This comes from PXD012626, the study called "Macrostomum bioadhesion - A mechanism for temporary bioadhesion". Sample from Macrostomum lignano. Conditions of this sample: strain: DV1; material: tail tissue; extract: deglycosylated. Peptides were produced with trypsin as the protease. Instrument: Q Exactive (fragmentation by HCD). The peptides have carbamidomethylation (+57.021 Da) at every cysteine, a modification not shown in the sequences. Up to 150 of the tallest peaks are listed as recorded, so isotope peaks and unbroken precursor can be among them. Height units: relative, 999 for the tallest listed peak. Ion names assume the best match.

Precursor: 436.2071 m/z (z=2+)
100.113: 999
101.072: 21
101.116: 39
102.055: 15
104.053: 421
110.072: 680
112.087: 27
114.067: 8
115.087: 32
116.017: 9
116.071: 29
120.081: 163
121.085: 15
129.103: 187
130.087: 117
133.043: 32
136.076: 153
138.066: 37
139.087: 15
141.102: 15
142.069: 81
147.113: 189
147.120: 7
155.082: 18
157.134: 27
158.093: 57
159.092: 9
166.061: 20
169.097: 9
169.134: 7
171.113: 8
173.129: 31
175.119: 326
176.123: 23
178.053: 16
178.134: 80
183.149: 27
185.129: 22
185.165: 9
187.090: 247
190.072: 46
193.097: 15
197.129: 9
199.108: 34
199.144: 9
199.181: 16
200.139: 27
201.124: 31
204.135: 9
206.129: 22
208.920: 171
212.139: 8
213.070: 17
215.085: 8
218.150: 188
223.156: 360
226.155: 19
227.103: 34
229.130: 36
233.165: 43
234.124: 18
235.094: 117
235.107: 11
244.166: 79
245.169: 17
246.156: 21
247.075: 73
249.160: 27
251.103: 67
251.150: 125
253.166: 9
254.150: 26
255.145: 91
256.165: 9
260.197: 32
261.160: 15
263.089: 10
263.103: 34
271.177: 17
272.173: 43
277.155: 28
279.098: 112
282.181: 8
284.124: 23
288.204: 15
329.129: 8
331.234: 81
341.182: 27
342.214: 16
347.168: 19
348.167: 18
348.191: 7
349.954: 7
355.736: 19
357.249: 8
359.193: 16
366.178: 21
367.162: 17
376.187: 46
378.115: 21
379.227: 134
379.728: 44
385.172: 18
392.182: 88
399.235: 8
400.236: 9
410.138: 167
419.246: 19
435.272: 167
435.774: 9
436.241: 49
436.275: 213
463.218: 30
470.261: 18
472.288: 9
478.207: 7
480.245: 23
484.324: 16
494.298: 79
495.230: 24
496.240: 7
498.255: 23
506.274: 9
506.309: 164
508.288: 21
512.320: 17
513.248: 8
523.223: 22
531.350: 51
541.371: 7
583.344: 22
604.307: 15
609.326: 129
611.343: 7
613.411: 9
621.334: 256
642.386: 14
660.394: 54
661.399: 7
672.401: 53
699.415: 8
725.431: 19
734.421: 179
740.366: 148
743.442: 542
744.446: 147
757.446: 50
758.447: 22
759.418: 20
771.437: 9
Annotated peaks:
104.053: imm(M)
147.113: y1
218.150: y2
129.103: y1-H2O
136.076: imm(Y)
740.366: y6
609.326: y5
130.087: y1-NH3
235.094: a2
331.234: y3
494.298: y4
201.124: y2-NH3
200.139: y2-H2O
378.115: b3
263.089: b2
Ranking:
* MMDYLAK, 0.99
Calculated monoisotopic mass: 870.3979 Da
Mass error: +1.9 ppm
Cleavages seen: 6 of 6
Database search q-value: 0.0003
Stretches of unproven order: none